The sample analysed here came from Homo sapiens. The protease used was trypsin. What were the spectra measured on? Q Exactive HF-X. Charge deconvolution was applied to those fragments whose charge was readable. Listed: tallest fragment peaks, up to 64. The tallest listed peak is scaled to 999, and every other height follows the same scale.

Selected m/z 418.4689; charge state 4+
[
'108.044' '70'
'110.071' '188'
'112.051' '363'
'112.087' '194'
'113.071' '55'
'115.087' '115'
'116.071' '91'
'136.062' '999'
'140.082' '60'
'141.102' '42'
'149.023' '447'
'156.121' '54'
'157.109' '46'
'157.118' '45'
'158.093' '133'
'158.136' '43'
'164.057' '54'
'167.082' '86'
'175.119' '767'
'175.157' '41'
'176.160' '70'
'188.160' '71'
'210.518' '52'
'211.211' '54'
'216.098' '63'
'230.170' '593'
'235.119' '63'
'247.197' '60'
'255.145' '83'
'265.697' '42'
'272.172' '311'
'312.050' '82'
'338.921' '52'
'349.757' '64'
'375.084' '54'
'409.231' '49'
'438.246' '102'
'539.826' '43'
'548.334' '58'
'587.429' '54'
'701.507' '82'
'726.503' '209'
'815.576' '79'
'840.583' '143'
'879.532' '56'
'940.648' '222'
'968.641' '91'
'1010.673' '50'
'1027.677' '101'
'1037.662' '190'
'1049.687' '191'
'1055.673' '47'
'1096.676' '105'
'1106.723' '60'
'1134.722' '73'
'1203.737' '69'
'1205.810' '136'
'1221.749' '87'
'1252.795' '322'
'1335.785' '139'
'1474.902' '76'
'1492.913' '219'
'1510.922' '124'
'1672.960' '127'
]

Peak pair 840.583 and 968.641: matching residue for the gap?
For a gap of 128.058, the match is glutamine (Q), with residue mass 128.059.

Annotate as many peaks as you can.
175.119,y1 +R
272.172,y2 +P
587.429,b1 +[TMT6plex]-K[TMT6plex]
840.583,b3 +RP
968.641,b4 +Q
157.109,y1-H2O
158.093,y1-NH3
255.145,y2-NH3
438.246,y4-H3PO4
726.503,b2-NH3
1037.662,b5-H3PO4
1134.722,b6-H3PO4
940.648,a4
112.087,imm R-NH3
230.170,whole tag

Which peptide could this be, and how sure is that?
[TMT6plex]-K[TMT6plex]RPQS[Phospho]PS[Phospho]PR
Confidence: 0.99

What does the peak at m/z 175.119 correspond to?
It is y1 at m/z 175.119: the last residue (R), charge 1+.

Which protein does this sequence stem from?
Protein SCAF11 (SCAF11, Q99590), residues 812 to 820.

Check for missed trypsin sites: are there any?
The count is 1, after K1.

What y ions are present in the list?
y1 and y2.